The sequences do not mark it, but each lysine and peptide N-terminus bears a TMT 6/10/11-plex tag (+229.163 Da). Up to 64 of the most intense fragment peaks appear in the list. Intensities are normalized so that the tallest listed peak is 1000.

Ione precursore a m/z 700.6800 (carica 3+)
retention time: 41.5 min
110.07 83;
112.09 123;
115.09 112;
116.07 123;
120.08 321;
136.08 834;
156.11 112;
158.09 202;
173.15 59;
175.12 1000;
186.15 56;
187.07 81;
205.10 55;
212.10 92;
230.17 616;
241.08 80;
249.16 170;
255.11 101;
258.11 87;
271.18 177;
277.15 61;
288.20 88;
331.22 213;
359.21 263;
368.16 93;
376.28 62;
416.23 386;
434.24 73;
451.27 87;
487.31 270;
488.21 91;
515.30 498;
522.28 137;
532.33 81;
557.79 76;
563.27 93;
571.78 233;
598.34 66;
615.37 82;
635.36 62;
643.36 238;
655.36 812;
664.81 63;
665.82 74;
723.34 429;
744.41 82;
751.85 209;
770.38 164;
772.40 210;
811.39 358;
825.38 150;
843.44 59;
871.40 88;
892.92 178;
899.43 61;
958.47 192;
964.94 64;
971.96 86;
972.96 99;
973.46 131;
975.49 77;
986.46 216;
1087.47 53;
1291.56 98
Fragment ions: 112.09 -> R-NH3 immonium; 120.08 -> F immonium; 136.08 -> Y immonium; 158.09 -> y1-NH3; 175.12 -> y1; 187.07 -> internal-AD; 205.10 -> internal-GF; 230.17 -> intact tag; 249.16 -> internal-YI-CO; 258.11 -> internal-QE; 271.18 -> y2-NH3; 277.15 -> internal-YI; 288.20 -> y2; 331.22 -> a1; 359.21 -> b1; 368.16 -> internal-GFY; 416.23 -> b2; 434.24 -> y3-NH3; 451.27 -> y3; 487.31 -> a3; 488.21 -> internal-DRSE; 515.30 -> b3; 557.79 -> b8++; 563.27 -> y9-NH3++; 571.78 -> y9++; 598.34 -> y4; 615.37 -> a4; 643.36 -> b4; 655.36 -> y5; 664.81 -> y11++; 665.82 -> b10++; 723.34 -> b11++; 744.41 -> a5; 751.85 -> b12++; 770.38 -> y6; 772.40 -> b5; 825.38 -> b13++; 843.44 -> b6; 871.40 -> y15++; 899.43 -> y7; 958.47 -> b7; 986.46 -> y8
Peptide matches:
1. EGVQEADRSEDGFYIR: secure
Molecular formula: C87[13C]4H139N24[15N]O32 | Mass error: +2.8 ppm | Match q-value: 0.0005 | Residues the ladder does not order: none

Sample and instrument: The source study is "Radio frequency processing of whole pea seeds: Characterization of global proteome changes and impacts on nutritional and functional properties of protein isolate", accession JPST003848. Organism of origin: Lathyrus oleraceus subsp. oleraceus. Sample conditions: material: seed protein isolate. Digestion of the proteins employed trypsin. Acquisition details: instrument Q Exactive, fragmentation HCD.